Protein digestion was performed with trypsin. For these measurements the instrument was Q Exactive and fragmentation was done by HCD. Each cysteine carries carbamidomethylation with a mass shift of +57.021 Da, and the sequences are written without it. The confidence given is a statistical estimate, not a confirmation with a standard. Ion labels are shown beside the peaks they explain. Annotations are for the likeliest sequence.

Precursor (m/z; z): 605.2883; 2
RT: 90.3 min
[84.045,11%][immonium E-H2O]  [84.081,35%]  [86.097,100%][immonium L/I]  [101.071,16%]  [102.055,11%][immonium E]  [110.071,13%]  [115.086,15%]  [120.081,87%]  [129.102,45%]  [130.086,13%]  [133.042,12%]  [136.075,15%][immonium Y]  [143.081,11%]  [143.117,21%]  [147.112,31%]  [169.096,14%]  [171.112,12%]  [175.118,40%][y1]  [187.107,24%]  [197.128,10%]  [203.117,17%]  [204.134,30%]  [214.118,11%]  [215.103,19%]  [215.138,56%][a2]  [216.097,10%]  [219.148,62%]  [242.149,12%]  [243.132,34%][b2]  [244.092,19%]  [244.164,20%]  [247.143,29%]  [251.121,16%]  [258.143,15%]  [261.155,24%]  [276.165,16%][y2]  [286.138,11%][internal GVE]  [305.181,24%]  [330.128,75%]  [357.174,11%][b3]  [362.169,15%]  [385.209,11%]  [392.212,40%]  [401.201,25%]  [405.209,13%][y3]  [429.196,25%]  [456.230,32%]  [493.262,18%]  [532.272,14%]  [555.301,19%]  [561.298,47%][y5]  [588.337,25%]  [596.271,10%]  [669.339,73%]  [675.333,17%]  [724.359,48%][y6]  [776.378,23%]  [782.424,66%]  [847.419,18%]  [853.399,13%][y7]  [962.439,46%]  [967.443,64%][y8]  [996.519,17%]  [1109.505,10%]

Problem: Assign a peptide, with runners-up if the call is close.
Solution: LENEYGVETR
Estimated probability: 0.99
Apparently also in the isolation window: VDDVINVSGHR [z=2] - b2 215.103, b3 330.128, b4 429.196, y4 456.230, y5 555.301, y6 669.339, y7 782.424, y9 996.519